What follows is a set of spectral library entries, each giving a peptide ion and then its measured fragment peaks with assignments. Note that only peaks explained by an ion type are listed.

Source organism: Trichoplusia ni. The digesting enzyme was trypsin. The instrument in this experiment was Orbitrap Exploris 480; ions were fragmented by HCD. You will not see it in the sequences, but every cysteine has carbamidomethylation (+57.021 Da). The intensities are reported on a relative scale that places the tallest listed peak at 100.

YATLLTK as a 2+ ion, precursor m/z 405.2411
129.1023	6	y1-H2O
130.0864	3	y1-NH3
136.0756	100	imm(Y)
147.1127	6	y1
173.0919	2	int(AT)
187.1436	6	int(TL-CO)
207.1125	26	a2
215.1388	9	int(TL)
230.1497	3	y2-H2O
235.1075	8	b2
248.1599	14	y2
268.1657	8	int(ATL-H2O)
286.1760	2	int(ATL)
328.2239	3	int(TLL)
336.1560	1	b3
343.2343	2	y3-H2O
361.2444	11	y3
429.2707	2	int(TLLT)
474.3289	4	y4
575.3760	20	y5
628.4020	5	y6-H2O
646.4126	19	y6
Estimated confidence: confident, 99%

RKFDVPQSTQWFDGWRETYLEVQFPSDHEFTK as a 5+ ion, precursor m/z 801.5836
120.0808	46	imm(F)
129.1022	7	y1-H2O
130.0861	7	y1-NH3
136.0757	15	imm(Y)
147.1127	8	y1
159.0915	14	imm(W)
226.1180	17	int(PQ)
228.1338	9	int(VQ)
243.1333	6	int(LE)
248.1600	6	y2
436.2425	13	b7(2+)
480.7229	41	y8(2+)
547.2979	32	b4
554.2563	14	y9(2+)
566.2184	6	int(PSDHE)
594.3113	10	b10(2+)
609.7747	7	y10-NH3(2+)
646.3671	43	b5
661.3305	13	y5
713.2875	8	int(PSDHEF)
755.6998	7	b18(3+)
756.0332	11	b18(3+)+i
776.3567	6	y6
863.3909	11	y7
871.4762	8	b7
890.7617	6	b21(3+)
939.7714	8	y22(3+)
942.4257	7	y8-H2O
943.4118	8	y8-NH3
960.4416	100	y8
1107.5148	32	y9
1133.0485	5	b18(2+)
1133.5448	8	b18(2+)+i
1214.5729	5	b19(2+)
1215.0776	11	b19(2+)+i
1218.5469	13	y10-NH3
1235.5668	9	y10
1271.1104	6	b20(2+)
1335.6367	15	b21(2+)
Estimated confidence: confident, 99%

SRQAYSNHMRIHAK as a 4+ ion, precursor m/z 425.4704
129.1022	17	y1-H2O
130.0862	11	y1-NH3
136.0757	100	imm(Y)
147.1128	11	y1
186.6030	5	b3(2+)
200.1391	2	y2-H2O
209.1030	4	int(HA)
218.1497	14	y2
227.1137	12	b2-NH3
244.1402	16	b2
298.1690	3	y7(3+)
344.2040	5	a3
355.2093	4	y3
372.1986	35	b3
378.2208	4	y6(2+)
415.2410	19	a4
421.2172	3	parent-NH3(4+)
421.4660	4	parent-NH3(4+)+i
421.7137	3	parent-NH3(4+)+2i
438.2392	3	y7-NH3(2+)
443.2357	52	b4
446.7503	14	y7(2+)
495.2563	3	y8-NH3(2+)
503.7716	7	y8(2+)
538.2869	5	y9-H2O(2+)
538.7767	11	y9-NH3(2+)
547.2880	34	y9(2+)
578.3085	4	a5
589.2730	2	b5-NH3
606.3004	7	b5
616.2897	3	b10(2+)
620.3095	3	y10-NH3(2+)
620.8074	3	y10-NH3(2+)+i
624.3942	4	y5
628.8192	8	y10(2+)
693.3331	3	b6
755.4340	10	y6
807.3743	5	b7
892.4919	4	y7
Estimated confidence: confident, 99%

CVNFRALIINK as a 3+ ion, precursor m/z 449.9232
120.0807	14	imm(F)
129.1022	88	y1-H2O
130.0862	26	y1-NH3
133.0430	42	a1
147.1127	30	y1
228.1340	4	int(IN)
232.1110	100	a2
243.1454	4	y2-H2O
244.1288	17	y2-NH3
260.1058	7	b2
261.1553	40	y2
374.2394	12	y3
374.6812	6	b6(2+)
418.2191	4	int(NFR)
487.3240	7	y4
487.8096	7	y8(2+)
536.3195	7	y9-NH3(2+)
544.8320	31	y9(2+)
594.3658	14	y10(2+)
731.3295	5	b6-NH3
748.3539	6	b6
844.4166	4	b7-NH3
861.4382	14	b7
974.5211	12	b8
Estimated confidence: confident, 99%

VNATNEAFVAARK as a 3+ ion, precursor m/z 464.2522
120.0808	68	imm(F)
129.1023	14	y1-H2O
130.0864	10	y1-NH3
147.1130	12	y1
158.0926	22	int(NA-CO)
173.0926	6	int(AT)
186.0873	15	int(NA)
186.1238	15	a2
197.0921	19	b2-NH3
214.1183	35	b2
216.0978	25	int(TN)
226.0822	8	int(NE-H2O)
244.0931	15	int(NE)
269.1245	7	int(NAT-H2O)
285.1559	6	b3
287.1361	8	int(NAT)
315.1306	12	int(NEA)
345.1405	11	int(TNE)
374.2508	13	y3
381.7354	10	y7(2+)
401.1791	6	int(NATN)
416.1784	9	int(ATNE)
437.2485	5	y8-H2O(2+)
445.2873	78	y4
503.2782	20	y9(2+)
527.3273	7	y5-NH3
544.3564	90	y5
544.7919	9	y10-H2O(2+)
553.7985	28	y10(2+)
580.3132	9	y11-H2O(2+)
589.3199	20	y11(2+)
637.8299	13	y12-NH3(2+)
646.3429	13	y12(2+)
691.4250	100	y6
762.4612	74	y7
891.5059	31	y8
1005.5437	33	y9
1106.5939	13	y10
Estimated confidence: confident, 99%

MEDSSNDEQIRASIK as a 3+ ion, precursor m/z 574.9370
129.1022	28	y1-H2O
130.0862	25	y1-NH3
147.0762	4	int(SS-CO)
147.1127	56	y1
157.0608	7	int(SS-H2O)
175.0716	11	int(SS)
202.0821	4	int(SN)
203.0662	7	int(DS)
217.0817	4	int(ED-CO)
227.0659	7	int(ED-H2O)
230.0761	4	int(ND)
233.0951	100	a2
245.0772	10	int(ED)
260.1961	13	y2
261.0901	37	b2
317.1107	4	int(SND)
347.2302	6	y3
376.1177	14	b3
418.2665	7	y4
472.7796	11	y8(2+)
530.2946	7	y9(2+)
587.3141	19	y10(2+)
630.8309	27	y11(2+)
665.3442	6	y12-H2O(2+)
665.8406	8	y12-H2O(2+)+i
670.4231	4	y6-NH3
674.3464	54	y12(2+)
687.4546	17	y6
722.8538	13	y13-H2O(2+)
723.3525	19	y13-NH3(2+)
731.8603	72	y13(2+)
787.3757	17	y14-H2O(2+)
787.8773	22	y14-H2O(2+)+i
796.3821	45	y14(2+)
798.4883	4	y7-NH3
815.5105	19	y7
926.5441	6	y8-H2O
944.5517	22	y8
1059.5800	21	y9
1156.5928	4	y10-NH3
1173.6199	15	y10
1260.6488	7	y11
1347.6844	4	y12
1348.6965	5	y12+i
Estimated confidence: confident, 99%